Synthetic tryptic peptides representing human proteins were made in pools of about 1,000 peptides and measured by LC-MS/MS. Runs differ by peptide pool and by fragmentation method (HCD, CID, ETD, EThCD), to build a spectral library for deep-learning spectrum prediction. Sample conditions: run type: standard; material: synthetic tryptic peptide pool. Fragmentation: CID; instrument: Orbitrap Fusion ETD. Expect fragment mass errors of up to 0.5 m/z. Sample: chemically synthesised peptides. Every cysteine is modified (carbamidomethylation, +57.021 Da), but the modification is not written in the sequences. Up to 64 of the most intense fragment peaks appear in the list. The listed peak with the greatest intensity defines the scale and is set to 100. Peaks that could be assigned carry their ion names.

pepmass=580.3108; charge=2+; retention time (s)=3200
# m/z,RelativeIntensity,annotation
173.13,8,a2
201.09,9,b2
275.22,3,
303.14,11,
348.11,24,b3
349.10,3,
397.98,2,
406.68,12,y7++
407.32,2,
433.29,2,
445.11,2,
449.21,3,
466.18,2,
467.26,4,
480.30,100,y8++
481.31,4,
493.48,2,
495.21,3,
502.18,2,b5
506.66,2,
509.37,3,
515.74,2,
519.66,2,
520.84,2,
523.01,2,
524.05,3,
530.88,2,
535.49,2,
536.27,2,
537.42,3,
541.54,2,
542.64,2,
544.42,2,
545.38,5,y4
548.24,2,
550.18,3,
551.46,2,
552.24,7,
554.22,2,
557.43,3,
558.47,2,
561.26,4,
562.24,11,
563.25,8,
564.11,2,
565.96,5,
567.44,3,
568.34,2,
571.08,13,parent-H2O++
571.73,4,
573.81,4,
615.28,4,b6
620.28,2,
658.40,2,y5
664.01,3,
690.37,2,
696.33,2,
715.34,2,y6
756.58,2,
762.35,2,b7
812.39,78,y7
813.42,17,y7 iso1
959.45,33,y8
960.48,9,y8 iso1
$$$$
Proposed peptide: SIFPGLFEIH
Est. probability: 99%
Modified residues: none | Elemental formula: C57H82N12O14 | Calculated monoisotopic mass: 1158.6073 Da | Bonds covered: 6 of 9 | Neutral mass: 1158.607 Da | Order not fixed by the main ion series: S1-I2, E8-H10